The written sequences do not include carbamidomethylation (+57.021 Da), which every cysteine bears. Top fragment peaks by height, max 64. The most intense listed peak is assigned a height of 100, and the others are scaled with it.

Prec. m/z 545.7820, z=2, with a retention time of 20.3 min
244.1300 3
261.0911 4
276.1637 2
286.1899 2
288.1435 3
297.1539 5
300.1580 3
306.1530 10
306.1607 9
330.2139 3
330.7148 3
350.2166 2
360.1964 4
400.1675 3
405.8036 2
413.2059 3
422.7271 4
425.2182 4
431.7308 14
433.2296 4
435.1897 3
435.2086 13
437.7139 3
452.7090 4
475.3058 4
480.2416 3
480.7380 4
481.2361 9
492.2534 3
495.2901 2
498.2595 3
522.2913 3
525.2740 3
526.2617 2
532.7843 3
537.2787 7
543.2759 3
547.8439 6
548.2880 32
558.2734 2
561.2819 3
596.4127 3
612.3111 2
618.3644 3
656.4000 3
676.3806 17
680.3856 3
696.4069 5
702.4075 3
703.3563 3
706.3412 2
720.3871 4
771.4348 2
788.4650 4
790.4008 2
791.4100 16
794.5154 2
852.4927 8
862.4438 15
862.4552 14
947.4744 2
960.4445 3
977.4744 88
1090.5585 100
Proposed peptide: IDADKLEMR, 0.99
PTMs: none; Mass error: +0.6 ppm; Explained intensity: 67%; Bond coverage: 7 of 8; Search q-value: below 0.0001; Order taken from the database: M8-R9
Marked peaks: [(1090.5585, "p"), (977.4744, "y8"), (548.2880, "y4"), (676.3806, "y5"), (791.4100, "y6"), (862.4438, "y7"), (431.7308, "y7 2+"), (435.2086, "y3"), (306.1607, "y2"), (537.2787, "p-NH3 2+"), (422.7271, "y7-H2O 2+"), (261.0911, "int EM"), (244.1300, "int DK"), (525.2740, "b5-H2O"), (960.4445, "y8-NH3"), (543.2759, "b5"), (480.2416, "y8-H2O 2+"), (300.1580, "b3")]

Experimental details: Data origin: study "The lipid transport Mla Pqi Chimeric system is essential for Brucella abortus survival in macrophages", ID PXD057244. Sample source (organism): Brucella abortus. Experimental condition: material: cell lysate; extract: Strep-tag affinity pull-down of MpcA (MagStrep XT beads). Proteins were proteolysed with trypsin. Acquisition was done on timsTOF Pro.